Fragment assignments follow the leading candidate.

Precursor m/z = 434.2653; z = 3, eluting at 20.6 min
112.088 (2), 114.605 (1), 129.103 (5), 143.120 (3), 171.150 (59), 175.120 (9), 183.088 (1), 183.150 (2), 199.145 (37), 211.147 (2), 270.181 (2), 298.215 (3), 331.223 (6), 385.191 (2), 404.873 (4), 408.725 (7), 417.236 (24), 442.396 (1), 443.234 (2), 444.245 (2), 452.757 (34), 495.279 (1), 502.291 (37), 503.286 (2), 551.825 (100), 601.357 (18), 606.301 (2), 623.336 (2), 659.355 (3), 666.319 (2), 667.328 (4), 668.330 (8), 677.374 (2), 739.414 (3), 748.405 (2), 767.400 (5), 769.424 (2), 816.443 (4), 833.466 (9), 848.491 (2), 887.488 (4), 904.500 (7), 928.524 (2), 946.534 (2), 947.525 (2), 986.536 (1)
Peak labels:
y1	175.12
y2	331.22
y4	623.34
y6	833.47
y6(2+)	417.24
y7	904.50
y7(2+)	452.76
y8(2+)	502.29
y9(2+)	551.83
y10(2+)	601.36
b2	199.15
b3	298.22
y4-NH3	606.30
y6-NH3	816.44
y6-NH3(2+)	408.73
y7-NH3(2+)	444.25
a2	171.15
PL-CO internal	183.15
PL internal	211.15
VVA internal	270.18
PLYER internal	659.36
R-NH3 immonium	112.09
Sequence: VVVVAPLYERR [very strong, 99%]
Chemical formula: C60H101N17O15 | Calculated monoisotopic mass: 1299.7663 Da | Mass error: +6.0 ppm | Share of listed intensity explained: 85% | Backbone bonds with an ion: 8 of 10 | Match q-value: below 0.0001 | Measured neutral mass: 1299.774 Da | Order not fixed by the main ion series: P6-L7, Y8-E9

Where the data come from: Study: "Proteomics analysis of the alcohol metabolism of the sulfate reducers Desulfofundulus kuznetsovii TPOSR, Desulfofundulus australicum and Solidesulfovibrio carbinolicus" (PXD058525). Proteolysis was carried out with trypsin. Tandem mass spectra were obtained on Orbitrap Exploris 480 by means of HCD fragmentation.